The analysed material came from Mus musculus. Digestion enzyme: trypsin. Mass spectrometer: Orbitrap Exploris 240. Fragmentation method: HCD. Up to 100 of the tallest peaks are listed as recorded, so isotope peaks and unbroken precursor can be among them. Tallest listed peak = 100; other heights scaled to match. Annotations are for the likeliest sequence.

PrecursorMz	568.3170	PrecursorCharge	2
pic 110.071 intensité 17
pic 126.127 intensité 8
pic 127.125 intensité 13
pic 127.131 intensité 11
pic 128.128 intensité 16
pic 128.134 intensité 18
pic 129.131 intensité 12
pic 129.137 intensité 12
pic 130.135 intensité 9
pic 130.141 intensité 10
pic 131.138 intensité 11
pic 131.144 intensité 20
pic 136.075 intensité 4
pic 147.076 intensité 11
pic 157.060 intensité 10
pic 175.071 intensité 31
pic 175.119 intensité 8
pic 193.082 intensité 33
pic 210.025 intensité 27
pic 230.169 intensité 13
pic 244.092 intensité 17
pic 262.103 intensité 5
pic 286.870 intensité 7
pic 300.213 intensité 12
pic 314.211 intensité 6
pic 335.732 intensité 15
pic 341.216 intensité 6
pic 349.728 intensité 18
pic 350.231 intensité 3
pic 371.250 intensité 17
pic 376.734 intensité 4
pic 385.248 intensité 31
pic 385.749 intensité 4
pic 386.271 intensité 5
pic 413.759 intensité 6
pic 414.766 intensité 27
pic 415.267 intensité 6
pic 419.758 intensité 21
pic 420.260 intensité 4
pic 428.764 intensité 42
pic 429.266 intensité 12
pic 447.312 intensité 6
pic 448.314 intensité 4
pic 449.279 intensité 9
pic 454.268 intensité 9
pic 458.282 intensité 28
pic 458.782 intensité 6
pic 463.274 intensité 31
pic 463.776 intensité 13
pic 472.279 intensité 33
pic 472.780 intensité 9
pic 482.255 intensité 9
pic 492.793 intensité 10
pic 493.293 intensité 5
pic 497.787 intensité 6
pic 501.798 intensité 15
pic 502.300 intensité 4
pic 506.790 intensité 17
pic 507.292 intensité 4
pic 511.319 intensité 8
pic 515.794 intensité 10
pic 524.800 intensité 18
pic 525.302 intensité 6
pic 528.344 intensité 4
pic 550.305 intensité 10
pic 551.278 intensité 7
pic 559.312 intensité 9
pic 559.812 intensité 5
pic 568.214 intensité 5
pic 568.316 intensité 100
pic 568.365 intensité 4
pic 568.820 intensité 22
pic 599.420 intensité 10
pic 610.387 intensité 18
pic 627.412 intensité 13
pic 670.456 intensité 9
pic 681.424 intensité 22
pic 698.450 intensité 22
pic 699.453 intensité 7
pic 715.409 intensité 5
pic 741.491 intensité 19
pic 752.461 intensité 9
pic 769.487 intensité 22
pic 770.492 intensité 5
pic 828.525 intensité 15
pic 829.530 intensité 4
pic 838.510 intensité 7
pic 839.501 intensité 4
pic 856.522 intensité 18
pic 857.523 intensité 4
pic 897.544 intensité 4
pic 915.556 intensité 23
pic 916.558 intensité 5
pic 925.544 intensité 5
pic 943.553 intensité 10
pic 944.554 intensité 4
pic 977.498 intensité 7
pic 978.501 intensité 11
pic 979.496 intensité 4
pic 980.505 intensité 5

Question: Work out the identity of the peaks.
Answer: 193.082 is y2 +SS, 386.271 is b1 +(+229.16)-R, 528.344 is b3 +AA, 627.412 is b4 +V, 698.450 is b5 +A, 349.728 is b5^2, 769.487 is b6 +A, 385.248 is b6^2, 856.522 is b7 +S, 428.764 is b7^2, 943.553 is b8 +S, 472.279 is b8^2, 515.794 is b9^2 +S, 175.071 is y2-18, 262.103 is y3-18, 511.319 is b3-17, 610.387 is b4-17, 681.424 is b5-17, 341.216 is b5-17^2, 752.461 is b6-17, 376.734 is b6-17^2, 838.510 is b7-18, 419.758 is b7-18^2, 925.544 is b8-18, 463.274 is b8-18^2, 506.790 is b9-18^2, 599.420 is a4, 670.456 is a5, 741.491 is a6, 828.525 is a7, 915.556 is a8, 559.312 is precursor-18^2, 568.316 is precursor^2, 230.169 is tag ion, 126.127 is tag reporter, 127.125 is tag reporter, 127.131 is tag reporter, 128.128 is tag reporter, 128.134 is tag reporter, 129.131 is tag reporter, 129.137 is tag reporter, 130.135 is tag reporter, 130.141 is tag reporter, 131.138 is tag reporter, 131.144 is tag reporter, 350.231 is b5^2 iso1, 385.749 is b6^2 iso1, 420.260 is b7-18^2 iso1, 429.266 is b7^2 iso1, 463.776 is b8-18^2 iso1, 472.780 is b8^2 iso1, 507.292 is b9-18^2 iso1, 559.812 is precursor-18^2 iso1, 568.820 is precursor^2 iso1, 699.453 is b5 iso1, 770.492 is b6 iso1, 829.530 is a7 iso1, 857.523 is b7 iso1, 916.558 is a8 iso1, 944.554 is b8 iso1

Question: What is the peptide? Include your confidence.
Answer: (+229.16)-RAAVAASSSS, 0.99

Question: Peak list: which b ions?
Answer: b1, b3, b4, b5, b6, b7, b8 and b9.

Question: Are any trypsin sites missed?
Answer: n = 1; after R1.

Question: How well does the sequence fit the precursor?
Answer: theoretical_mz=568.3171; error=-0.1 ppm.

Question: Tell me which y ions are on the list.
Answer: y2.